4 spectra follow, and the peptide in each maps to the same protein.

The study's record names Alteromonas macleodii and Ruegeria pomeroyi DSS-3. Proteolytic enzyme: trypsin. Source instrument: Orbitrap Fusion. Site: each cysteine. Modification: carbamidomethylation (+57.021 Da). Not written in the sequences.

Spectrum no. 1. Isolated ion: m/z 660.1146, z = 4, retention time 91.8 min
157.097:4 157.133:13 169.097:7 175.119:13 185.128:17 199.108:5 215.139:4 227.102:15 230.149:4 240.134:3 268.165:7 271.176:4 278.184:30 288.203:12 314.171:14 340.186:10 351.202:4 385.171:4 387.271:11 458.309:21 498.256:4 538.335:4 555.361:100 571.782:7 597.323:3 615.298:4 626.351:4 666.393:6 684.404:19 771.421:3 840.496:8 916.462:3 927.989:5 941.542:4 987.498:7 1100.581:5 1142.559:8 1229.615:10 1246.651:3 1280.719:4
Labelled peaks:
175.119 y1 +R
288.203 y2 +L
387.271 y3 +V
458.309 y4 +A
555.361 y5 +P
278.184 y5^2
684.404 y6 +E
840.496 y8 +GV
941.542 y9 +T
1280.719 y12 +PEL
185.128 b2 +LA
314.171 b3 +E
771.421 b7
987.498 b9 +SE
1100.581 b10 +I
1229.615 b11 +E
927.989 b17^2
271.176 y2-NH3
538.335 y5-NH3
666.393 y6-H2O
157.133 a2
157.097 int. GV
169.097 int. PA
199.108 int. PE-CO
215.139 int. LT
227.102 int. PE
230.149 int. TK
268.165 int. PAV
340.186 int. PEL
498.256 int. PELTG
597.323 int. PELTGV
Best candidate: LAELTKDSEIEKPELTGVEPAVLR 0.99

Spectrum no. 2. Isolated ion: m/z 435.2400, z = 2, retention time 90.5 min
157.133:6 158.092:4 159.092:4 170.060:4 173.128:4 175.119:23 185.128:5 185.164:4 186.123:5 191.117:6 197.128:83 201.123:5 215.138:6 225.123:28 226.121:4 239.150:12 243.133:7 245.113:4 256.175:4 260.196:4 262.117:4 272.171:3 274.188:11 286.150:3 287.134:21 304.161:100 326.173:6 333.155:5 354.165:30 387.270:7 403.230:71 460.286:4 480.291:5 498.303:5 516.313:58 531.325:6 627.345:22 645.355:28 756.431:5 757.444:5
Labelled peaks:
304.161 y2 +RE
403.230 y3 +V
516.313 y4 +L
645.355 y5 +E
225.123 b2 +[Gln->pyro-Glu]-QL
354.165 b3 +E
286.150 y2-H2O
287.134 y2-NH3
498.303 y4-H2O
627.345 y5-H2O
197.128 a2
326.173 a3
215.138 int. LE-CO
243.133 int. LE
256.175 int. VR
Best candidate: [Gln->pyro-Glu]-QLELVRE 0.99

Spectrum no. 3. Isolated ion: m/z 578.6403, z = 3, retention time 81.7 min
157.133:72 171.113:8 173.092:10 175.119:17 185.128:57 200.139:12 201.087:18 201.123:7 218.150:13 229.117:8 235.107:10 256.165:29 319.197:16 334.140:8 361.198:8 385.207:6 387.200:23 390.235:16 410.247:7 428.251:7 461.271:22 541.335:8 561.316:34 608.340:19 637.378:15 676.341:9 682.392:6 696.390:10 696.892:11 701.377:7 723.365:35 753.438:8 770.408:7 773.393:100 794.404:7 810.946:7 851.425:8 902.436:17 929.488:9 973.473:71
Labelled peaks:
218.150 y2 +AK
319.197 y3 +T
390.235 y4 +A
461.271 y5 +A
608.340 y6 +F
723.365 y7 +D
794.404 y8 +A
851.425 y9 +G
171.113 b2 +AV
428.251 b4 +KE
541.335 b5 +L
200.139 y2-H2O
201.123 y2-NH3
773.393 y15-H2O^2
334.140 int. ADF
Best candidate: AVKELLDNGADFAATAK 0.99

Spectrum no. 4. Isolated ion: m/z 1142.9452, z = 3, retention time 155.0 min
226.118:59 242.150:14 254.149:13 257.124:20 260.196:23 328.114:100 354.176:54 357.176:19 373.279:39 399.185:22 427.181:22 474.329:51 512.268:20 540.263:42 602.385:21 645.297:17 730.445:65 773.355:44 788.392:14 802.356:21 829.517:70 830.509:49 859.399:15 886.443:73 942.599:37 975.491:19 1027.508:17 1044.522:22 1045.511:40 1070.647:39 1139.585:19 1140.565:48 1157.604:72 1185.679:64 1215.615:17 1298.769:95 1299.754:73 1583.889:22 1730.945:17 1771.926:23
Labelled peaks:
260.196 y2 +LK
373.279 y3 +L
474.329 y4 +T
602.385 y5 +Q
730.445 y6 +Q
829.517 y7 +V
942.599 y8 +L
1070.647 y9 +Q
1185.679 y10 +D
1298.769 y11 +L
1583.889 y14 +DGI
1730.945 y15 +F
788.392 b7
1044.522 b9 +QQ
1157.604 b10 +L
254.149 b3-H2O
1139.585 b10-H2O
1140.565 b10-NH3
226.118 int. PQ
242.150 int. QL
257.124 int. QQ
328.114 int. PDD
354.176 int. PQQ
357.176 int. LDQ
427.181 int. PDDV
540.263 int. PDDVL
645.297 int. PQQYQ
773.355 int. PQQYQQ
Best candidate: ASLPQQYQQLPDDVLFDGILDQLVQQTLLK 0.99

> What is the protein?
Parvulin-like PPIase (SPO0058, Q5LWL7, Ruegeria pomeroyi).

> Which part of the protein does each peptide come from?
ASLPQQYQQLPDDVLFDGILDQLVQQTLLK (44-73), AVKELLDNGADFAATAK (146-162), LAELTKDSEIEKPELTGVEPAVLR (246-269), QLELVRE (270-276).

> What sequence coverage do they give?
Of the 276 residues in the protein, the peptides cover 78, or 28%.